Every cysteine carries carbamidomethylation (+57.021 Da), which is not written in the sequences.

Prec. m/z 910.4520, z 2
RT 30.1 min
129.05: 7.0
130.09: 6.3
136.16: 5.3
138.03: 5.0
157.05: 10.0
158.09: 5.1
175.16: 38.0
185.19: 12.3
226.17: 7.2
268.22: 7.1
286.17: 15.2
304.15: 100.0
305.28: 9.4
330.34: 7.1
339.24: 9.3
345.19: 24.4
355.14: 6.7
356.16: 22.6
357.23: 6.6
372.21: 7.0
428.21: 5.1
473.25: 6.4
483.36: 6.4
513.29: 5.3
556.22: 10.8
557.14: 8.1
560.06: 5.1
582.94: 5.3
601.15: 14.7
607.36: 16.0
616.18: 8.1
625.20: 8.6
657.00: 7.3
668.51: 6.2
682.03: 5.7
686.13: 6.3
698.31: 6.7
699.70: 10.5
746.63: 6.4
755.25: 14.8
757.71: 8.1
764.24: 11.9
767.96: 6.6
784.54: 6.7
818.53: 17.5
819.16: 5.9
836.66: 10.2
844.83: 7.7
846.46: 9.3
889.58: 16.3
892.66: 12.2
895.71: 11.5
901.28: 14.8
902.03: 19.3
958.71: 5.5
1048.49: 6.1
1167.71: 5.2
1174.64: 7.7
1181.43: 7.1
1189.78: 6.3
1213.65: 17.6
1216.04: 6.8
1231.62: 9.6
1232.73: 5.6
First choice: LATAAGSPSTAMSVRDER
Probability: 99%
Modifications: none; Chemical formula: C73H126N24O28S; Monoisotopic mass: 1818.8894 Da; Bonds covered: 8 of 17; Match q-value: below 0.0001; Residues the ladder does not order: L1-A2, S7-A11, M12-D16
Fragment assignments: 175.16 is y1; 304.15 is y2; 892.66 is y7; 668.51 is y12^2+; 767.96 is y15^2+; 818.53 is y16^2+; 185.19 is b2; 286.17 is b3; 357.23 is b4; 428.21 is b5; 1231.62 is y11-17; 268.22 is b3-18; 339.24 is b4-18; 157.05 is y1-18 or a2; 901.28 is parent-18^2+; 1232.73 is y11-17 iso1

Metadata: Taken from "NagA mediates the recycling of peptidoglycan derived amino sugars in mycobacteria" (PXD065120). Organism: Mycolicibacterium smegmatis. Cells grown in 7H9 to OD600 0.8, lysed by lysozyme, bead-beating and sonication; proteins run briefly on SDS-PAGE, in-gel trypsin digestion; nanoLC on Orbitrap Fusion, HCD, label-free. Sample details: material: whole cells; medium: Middlebrook 7H9; time: mid-exponential phase (OD600 0.8); genotype: wild type. Digestion of the proteins employed trypsin. Spectra were acquired on Orbitrap Fusion. Fragments were measured at unit resolution, so match them within 0.5 m/z.